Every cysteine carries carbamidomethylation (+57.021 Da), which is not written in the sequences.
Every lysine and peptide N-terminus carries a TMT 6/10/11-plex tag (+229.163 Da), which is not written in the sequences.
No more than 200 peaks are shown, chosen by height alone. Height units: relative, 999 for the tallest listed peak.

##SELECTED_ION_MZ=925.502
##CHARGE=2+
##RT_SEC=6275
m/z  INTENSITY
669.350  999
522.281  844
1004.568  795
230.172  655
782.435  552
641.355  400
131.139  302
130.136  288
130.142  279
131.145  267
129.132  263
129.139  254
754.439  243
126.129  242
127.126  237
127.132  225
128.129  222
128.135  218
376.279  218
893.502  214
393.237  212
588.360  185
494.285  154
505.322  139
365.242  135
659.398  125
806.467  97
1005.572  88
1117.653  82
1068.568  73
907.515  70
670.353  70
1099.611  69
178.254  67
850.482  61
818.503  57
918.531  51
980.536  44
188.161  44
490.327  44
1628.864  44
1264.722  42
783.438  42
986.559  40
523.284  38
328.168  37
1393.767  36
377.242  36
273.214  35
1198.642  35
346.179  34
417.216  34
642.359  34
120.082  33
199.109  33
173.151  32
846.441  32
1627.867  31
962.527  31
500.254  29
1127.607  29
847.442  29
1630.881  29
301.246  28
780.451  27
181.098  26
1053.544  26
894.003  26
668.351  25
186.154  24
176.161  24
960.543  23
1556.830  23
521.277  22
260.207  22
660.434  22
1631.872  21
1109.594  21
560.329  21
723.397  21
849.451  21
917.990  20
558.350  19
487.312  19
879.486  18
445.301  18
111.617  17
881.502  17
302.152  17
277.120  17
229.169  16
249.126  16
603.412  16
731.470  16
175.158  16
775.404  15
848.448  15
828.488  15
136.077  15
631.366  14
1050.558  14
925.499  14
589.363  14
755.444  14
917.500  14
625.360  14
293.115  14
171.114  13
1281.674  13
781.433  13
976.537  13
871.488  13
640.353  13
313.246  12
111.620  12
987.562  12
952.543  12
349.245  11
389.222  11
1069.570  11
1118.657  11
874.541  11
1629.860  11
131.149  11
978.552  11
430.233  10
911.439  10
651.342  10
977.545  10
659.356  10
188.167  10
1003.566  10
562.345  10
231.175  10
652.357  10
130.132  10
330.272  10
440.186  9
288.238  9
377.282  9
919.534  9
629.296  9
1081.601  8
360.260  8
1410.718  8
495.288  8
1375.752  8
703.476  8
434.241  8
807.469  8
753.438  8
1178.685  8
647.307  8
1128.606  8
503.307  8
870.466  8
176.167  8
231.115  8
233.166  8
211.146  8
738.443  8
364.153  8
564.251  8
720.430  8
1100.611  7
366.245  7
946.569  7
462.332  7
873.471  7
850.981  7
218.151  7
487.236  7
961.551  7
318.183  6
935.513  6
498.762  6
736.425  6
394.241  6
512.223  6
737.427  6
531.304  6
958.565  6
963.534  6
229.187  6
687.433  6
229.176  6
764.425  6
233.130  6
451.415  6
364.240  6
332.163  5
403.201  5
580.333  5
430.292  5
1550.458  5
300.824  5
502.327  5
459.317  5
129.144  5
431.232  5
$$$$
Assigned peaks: {"376.279": "y1", "505.322": "y2", "652.357": "y3", "723.397": "y4", "870.466": "y5", "1068.568": "y7", "393.237": "b1", "522.281": "b2", "669.350": "b3", "782.435": "b4", "879.486": "b5", "980.536": "b6", "1127.607": "b7", "1198.642": "b8", "487.312": "y2-H2O", "588.360": "y3-CH4SO", "659.398": "y4-CH4SO", "806.467": "y5-CH4SO", "907.515": "y6-CH4SO", "1004.568": "y7-CH4SO", "1050.558": "y7-H2O", "1117.653": "y8-CH4SO", "1264.722": "y9-CH4SO", "1393.767": "y10-CH4SO", "651.342": "b3-H2O", "764.425": "b4-H2O", "962.527": "b6-H2O", "1109.594": "b7-H2O", "1281.674": "b9-CH4SO", "1410.718": "b10-CH4SO", "365.242": "a1", "494.285": "a2", "641.355": "a3", "754.439": "a4", "952.543": "a6", "1099.611": "a7", "893.502": "parent-CH4SO(2+)", "925.499": "parent(2+)", "171.114": "internal PT-CO", "181.098": "internal PT-H2O", "199.109": "internal PT", "211.146": "internal IP", "231.115": "internal TF-H2O", "249.126": "internal TF", "277.120": "internal EF", "328.168": "internal PTF-H2O", "346.179": "internal PTF", "417.216": "internal PTFA", "564.251": "internal PTFAM[+15.9949]", "120.082": "imm(F)", "136.077": "imm(Y)", "230.172": "cleaved tag", "126.129": "reporter", "127.126": "reporter", "127.132": "reporter", "128.129": "reporter", "128.135": "reporter", "129.132": "reporter", "129.139": "reporter", "129.144": "reporter", "130.132": "reporter", "130.136": "reporter", "130.142": "reporter", "131.139": "reporter", "131.145": "reporter", "131.149": "reporter", "231.175": "cleaved tag 13C", "366.245": "a1 13C", "377.282": "y1 13C", "394.241": "b1 13C", "495.288": "a2 13C", "523.284": "b2 13C", "589.363": "y3-CH4SO 13C", "642.359": "a3 13C", "670.353": "b3 13C", "755.444": "a4 13C", "783.438": "b4 13C", "807.469": "y5-CH4SO 13C", "894.003": "parent-CH4SO(2+) 13C", "963.534": "b6-H2O 13C", "1005.572": "y7-CH4SO 13C", "1069.570": "y7 13C", "1100.611": "a7 13C", "1118.657": "y8-CH4SO 13C", "1128.606": "b7 13C"}
Best candidate: YEFIPTFAM[+15.9949]EK
Estimated confidence: 0.99
Formula: C82[13C]8H134N14[15N]2O23S; Calculated mass: 1848.9738 Da; Intensity explained: 85%; Bonds covered: 10 of 10; Taxon: Desulfitobacterium hafniense; Measured neutral mass: 1848.989 Da; Order not fixed by the main ion series: none

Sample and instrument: The origin of the sample is Desulfitobacterium hafniense DCB-2. Sample conditions: strain: DCB-2; material: cells; extract: OFF-Gel peptide fraction; fraction: 02. Digested with trypsin. Instrument used: Orbitrap Fusion Lumos. Fragmentation used: HCD.